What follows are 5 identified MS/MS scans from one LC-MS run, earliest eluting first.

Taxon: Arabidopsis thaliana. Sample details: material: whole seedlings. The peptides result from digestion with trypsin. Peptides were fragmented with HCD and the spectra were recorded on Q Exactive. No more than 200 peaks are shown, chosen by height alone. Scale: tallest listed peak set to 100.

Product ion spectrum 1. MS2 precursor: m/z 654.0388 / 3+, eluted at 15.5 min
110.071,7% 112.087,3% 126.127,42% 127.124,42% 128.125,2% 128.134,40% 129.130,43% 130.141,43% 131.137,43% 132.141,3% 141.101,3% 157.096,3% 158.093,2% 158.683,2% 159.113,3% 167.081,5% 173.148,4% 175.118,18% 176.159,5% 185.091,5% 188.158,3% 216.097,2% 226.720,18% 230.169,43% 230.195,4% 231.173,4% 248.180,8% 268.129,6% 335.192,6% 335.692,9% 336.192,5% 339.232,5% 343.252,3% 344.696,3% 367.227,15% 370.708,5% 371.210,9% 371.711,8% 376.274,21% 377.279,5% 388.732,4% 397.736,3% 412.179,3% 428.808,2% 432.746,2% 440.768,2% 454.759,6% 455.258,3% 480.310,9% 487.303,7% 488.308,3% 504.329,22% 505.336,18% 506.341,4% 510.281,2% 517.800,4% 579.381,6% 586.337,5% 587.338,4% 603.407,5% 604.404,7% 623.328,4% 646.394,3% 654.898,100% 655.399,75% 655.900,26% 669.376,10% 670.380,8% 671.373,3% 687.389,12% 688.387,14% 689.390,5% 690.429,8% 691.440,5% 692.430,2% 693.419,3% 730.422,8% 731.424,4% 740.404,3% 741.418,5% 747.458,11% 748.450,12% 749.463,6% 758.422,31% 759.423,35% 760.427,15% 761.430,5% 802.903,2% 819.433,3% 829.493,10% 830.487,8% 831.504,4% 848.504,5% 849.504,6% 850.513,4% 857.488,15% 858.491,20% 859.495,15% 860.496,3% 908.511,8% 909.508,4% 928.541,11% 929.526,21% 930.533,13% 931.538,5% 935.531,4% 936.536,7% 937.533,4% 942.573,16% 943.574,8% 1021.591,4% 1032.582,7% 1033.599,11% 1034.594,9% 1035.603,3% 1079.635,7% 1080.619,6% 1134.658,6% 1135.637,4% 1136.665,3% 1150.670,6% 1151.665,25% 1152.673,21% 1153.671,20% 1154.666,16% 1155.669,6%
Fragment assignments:
126.13 → tag reporter
127.12 → tag reporter
128.13 → tag reporter
128.13 → tag reporter
129.13 → tag reporter
130.14 → tag reporter
131.14 → tag reporter
132.14 → tag reporter 13C
230.17 → cleaved tag
231.17 → cleaved tag 13C
376.27 → y1
377.28 → y1 13C
487.30 → a3
488.31 → a3 13C
504.33 → y2
586.34 → b4
603.41 → y3
669.38 → b5-H2O
670.38 → b5-H2O 13C
671.37 → b5-H2O 13C2
687.39 → b5
690.43 → y4
691.44 → y4 13C
730.42 → y5-NH3
731.42 → y5-NH3 13C
740.40 → b6-H2O
747.46 → y5
758.42 → b6
829.49 → a7
830.49 → a7 13C
831.50 → a7 13C2
848.50 → y6
857.49 → b7
928.54 → b8
935.53 → y7
1032.58 → y8
Interpretation: [+229.1629]-PTSATAVAPSTGSVQK[+229.1629] [99%]
Molecular formula: C79[13C]8H148N20[15N]2O28 | Precursor mass error: -4.9 ppm | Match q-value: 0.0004 | Source protein: Peptide methionine sulfoxide reductase B9 (MSRB9, Q84JT6) | Position in protein: 2-17 | Taxon: Arabidopsis thaliana | Stretches of unproven order: P1-A4

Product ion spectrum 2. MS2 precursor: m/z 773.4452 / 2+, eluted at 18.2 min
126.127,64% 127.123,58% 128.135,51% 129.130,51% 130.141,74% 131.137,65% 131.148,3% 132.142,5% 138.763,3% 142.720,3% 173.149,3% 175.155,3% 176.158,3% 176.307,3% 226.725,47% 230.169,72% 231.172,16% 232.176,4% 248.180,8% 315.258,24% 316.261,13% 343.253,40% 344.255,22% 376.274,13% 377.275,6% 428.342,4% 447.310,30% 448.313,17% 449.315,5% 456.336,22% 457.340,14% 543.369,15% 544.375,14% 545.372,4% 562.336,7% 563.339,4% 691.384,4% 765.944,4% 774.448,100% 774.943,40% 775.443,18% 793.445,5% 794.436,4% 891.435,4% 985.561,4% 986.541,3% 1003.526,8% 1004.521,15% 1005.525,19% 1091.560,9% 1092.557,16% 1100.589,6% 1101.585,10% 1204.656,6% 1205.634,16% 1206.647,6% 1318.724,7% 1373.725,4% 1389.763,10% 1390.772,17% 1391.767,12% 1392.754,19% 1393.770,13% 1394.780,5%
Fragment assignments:
126.13 → tag reporter
127.12 → tag reporter
128.14 → tag reporter
129.13 → tag reporter
130.14 → tag reporter
131.14 → tag reporter
131.15 → tag reporter
132.14 → tag reporter 13C
230.17 → cleaved tag
231.17 → cleaved tag 13C
232.18 → cleaved tag 13C2
315.26 → a1
343.25 → b1
376.27 → y1
377.28 → y1 13C
428.34 → a2
447.31 → y2
448.31 → y2 13C
449.32 → y2 13C2
456.34 → b2
457.34 → b2 13C
543.37 → b3
562.34 → y3
563.34 → y3 13C
691.38 → y4
1003.53 → y7
Interpretation: [+229.1629]-IISPNTEDAK[+229.1629] [99%]
Molecular formula: C62[13C]8H118N14[15N]2O22 | Precursor mass error: -3.7 ppm | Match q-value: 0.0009 | Stretches of unproven order: P4-T6

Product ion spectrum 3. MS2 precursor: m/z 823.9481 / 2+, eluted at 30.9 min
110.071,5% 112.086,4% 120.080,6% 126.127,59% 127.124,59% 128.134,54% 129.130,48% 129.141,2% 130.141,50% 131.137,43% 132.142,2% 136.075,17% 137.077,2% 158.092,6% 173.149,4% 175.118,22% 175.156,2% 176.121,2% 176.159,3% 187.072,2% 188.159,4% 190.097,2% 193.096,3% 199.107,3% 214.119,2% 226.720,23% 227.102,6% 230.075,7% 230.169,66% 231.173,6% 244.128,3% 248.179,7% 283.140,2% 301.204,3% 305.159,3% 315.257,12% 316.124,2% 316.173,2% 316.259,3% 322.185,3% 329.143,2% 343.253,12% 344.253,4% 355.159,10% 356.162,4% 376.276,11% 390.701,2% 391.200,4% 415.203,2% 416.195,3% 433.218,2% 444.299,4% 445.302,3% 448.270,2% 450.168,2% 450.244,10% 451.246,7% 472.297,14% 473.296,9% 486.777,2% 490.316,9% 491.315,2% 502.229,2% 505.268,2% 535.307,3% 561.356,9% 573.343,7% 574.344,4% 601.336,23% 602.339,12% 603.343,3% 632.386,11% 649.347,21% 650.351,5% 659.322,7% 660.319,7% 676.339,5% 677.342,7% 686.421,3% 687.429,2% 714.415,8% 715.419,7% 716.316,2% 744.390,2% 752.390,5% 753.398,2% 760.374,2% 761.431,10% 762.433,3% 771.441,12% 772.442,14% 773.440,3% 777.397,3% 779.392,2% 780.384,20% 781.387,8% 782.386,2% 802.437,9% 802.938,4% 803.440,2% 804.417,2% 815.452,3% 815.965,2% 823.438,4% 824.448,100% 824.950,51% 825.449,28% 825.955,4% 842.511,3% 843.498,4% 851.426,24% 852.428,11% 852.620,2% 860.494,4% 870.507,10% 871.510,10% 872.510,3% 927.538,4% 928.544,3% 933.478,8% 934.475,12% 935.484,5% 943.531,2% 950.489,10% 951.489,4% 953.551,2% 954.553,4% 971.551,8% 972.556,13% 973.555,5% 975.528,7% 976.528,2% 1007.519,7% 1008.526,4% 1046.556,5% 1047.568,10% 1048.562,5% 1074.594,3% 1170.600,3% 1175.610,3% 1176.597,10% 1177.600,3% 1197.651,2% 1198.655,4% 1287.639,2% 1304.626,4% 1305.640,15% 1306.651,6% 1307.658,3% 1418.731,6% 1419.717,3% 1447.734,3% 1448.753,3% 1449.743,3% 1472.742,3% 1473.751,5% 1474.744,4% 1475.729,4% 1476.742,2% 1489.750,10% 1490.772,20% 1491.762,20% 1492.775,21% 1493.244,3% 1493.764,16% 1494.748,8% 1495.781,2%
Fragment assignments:
112.09 → immonium R-NH3
120.08 → immonium F
126.13 → tag reporter
127.12 → tag reporter
128.13 → tag reporter
129.13 → tag reporter
129.14 → tag reporter
130.14 → tag reporter
131.14 → tag reporter
132.14 → tag reporter 13C
158.09 → y1-NH3
175.12 → y1
176.12 → y1 13C
230.17 → cleaved tag
231.17 → cleaved tag 13C
305.16 → y2-NH3
315.26 → a1
316.26 → a1 13C
322.19 → y2
343.25 → b1
344.25 → b1 13C
355.16 → internal-PEQ
356.16 → internal-PEQ 13C
433.22 → y3-NH3
444.30 → a2
450.24 → y3
472.30 → b2
473.30 → b2 13C
502.23 → internal-PEQF
573.34 → a3
574.34 → a3 13C
601.34 → b3
602.34 → b3 13C
603.34 → b3 13C2
659.32 → y5-NH3
676.34 → y5
686.42 → a4
687.43 → a4 13C
714.42 → b4
715.42 → b4 13C
771.44 → b5
777.40 → y6
842.51 → a6
870.51 → b6
871.51 → b6 13C
872.51 → b6 13C2
933.48 → y8
953.55 → b7-H2O
971.55 → b7
1046.56 → y9
1175.61 → y10
1197.65 → b9
1304.63 → y11
Interpretation: [+229.1629]-LEEIGVTPEQFR [99%]
Molecular formula: C71[13C]4H120N17[15N]O23 | Precursor mass error: -3.7 ppm | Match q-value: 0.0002 | Stretches of unproven order: P8-E9
Apparently also in the isolation window: [+229.1629]-AFSNMAVGYNNVDVEAANK[+229.1629], 3+, precursor 824.75. Ions: y1 376.28, b2 448.27, y2 490.32, b3 535.31, y3 561.36, y4 632.39, b4 649.35, y5 761.43, b5 780.38, b6 851.43, y6 860.49, b7 950.49, y7 975.53, b8 1007.52, y8 1074.59

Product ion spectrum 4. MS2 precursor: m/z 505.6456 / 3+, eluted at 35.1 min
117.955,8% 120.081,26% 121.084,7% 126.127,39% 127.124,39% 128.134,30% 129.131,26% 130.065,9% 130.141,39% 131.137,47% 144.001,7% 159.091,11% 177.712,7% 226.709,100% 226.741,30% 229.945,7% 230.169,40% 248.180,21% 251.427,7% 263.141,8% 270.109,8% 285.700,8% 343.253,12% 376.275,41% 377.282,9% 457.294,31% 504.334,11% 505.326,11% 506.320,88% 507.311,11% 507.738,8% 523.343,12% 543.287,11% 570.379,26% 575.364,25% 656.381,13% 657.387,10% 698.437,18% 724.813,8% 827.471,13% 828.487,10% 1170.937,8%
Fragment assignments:
126.13 → tag reporter
127.12 → tag reporter
128.13 → tag reporter
129.13 → tag reporter
130.14 → tag reporter
131.14 → tag reporter
230.17 → cleaved tag
376.28 → y1
377.28 → y1 13C
457.29 → b2
570.38 → b3
575.36 → y3
698.44 → b4
827.47 → b5
828.49 → b5 13C
Interpretation: [+229.1629]-NLLQEIAQK[+229.1629] [99%]
Molecular formula: C62[13C]8H121N15[15N]2O19 | Precursor mass error: -5.5 ppm | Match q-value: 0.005 | Stretches of unproven order: N1-L2, A7-Q8

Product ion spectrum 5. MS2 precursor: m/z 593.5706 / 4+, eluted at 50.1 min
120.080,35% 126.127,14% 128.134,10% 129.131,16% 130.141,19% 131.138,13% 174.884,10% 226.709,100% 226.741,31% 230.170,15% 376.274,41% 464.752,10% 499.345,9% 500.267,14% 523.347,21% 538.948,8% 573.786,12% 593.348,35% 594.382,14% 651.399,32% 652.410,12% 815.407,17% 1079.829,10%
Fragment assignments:
120.08 → immonium F
126.13 → tag reporter
128.13 → tag reporter
129.13 → tag reporter
130.14 → tag reporter
131.14 → tag reporter
230.17 → cleaved tag
376.27 → y1
523.35 → y2
651.40 → y4
652.41 → y4 13C
815.41 → b5
Interpretation: [+229.1629]-EEAQQLAM[+15.9949]VFQTVGAFK[+229.1629] [90%]
Molecular formula: C101[13C]8H173N23[15N]2O31S | Precursor mass error: -5.3 ppm | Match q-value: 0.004 | Stretches of unproven order: E1-Q5, L6-V13, G14-A15